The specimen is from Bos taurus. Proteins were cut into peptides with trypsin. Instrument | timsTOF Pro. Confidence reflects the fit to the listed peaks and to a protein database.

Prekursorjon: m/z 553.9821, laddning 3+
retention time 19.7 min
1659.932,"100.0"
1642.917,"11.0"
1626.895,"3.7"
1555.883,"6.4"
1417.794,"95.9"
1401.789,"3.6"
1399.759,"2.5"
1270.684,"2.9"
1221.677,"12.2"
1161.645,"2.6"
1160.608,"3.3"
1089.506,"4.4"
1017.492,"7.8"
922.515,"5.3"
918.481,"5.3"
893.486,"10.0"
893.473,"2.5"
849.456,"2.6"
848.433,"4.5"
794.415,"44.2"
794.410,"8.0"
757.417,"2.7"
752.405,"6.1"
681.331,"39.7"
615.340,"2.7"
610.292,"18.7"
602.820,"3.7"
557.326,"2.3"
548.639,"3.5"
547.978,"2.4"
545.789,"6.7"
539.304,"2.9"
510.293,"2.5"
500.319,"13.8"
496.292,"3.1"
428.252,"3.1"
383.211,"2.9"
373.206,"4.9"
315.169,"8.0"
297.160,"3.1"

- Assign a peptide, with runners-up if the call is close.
  NKPVWIGLHDPQKK
Confidence: firm

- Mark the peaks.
  500.319 = y4, 615.340 = y5, 752.405 = y6, 922.515 = y8, 1221.677 = y10, 1417.794 = y12, 1160.608 = b10, 757.417 = b13^2, 602.820 = y10-NH3^2, 547.978 = prec-H2O^3, 1659.932 = prec, 383.211 = internal PVW, 496.292 = internal PVWI

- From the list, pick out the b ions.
  b10 and b13.

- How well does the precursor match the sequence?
  The calculated m/z is 553.9825, so the error is -0.7 ppm.

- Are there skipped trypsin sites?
  1 missed: after K13.